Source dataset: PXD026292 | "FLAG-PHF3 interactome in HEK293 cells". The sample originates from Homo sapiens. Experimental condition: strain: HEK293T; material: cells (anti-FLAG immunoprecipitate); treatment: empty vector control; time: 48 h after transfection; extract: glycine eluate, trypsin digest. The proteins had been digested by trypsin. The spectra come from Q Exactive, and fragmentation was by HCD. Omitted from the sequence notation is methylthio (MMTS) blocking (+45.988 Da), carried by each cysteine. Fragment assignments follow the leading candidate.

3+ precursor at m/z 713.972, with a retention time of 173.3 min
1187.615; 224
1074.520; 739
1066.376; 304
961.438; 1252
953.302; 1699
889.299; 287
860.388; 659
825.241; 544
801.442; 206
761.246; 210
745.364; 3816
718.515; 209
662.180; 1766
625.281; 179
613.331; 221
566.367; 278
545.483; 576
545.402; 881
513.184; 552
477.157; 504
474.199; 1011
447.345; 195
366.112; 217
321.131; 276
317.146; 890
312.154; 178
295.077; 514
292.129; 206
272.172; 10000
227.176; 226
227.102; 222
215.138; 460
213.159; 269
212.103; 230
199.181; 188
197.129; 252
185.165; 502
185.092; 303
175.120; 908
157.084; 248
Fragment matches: y1 +R at 175.120, y2 +P at 272.172, y6 at 745.364, y7 +D at 860.388, y8 +T at 961.438, y9 +L at 1074.520, y10 +I at 1187.615, b2 +M[Oxidation]M[Oxidation] at 295.077, b3 +A at 366.112, b4 +F at 513.184, b5 +C at 662.180, b6 +Y at 825.241, b7 +Q at 953.302, b8 +I at 1066.376, b6-CH4SO at 761.246, b7-CH4SO at 889.299, int LT-H2O at 197.129, int IL-CO at 199.181, int PN at 212.103, int LT at 215.138, int IL at 227.176, int YQ at 292.129, int DPNF at 474.199
Ranking:
1. M[Oxidation]M[Oxidation]AFCYQILTDPNFDPR - 99%
Mods: oxidation on M1 and oxidation on M2
Intensity explained: 81%
Bonds covered: 12 of 16
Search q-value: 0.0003
Protein: Importin-8 (IPO8, O15397)
Protein positions: 412-428
Observed mass: 2138.894 Da
Residues the ladder does not order: P12-D15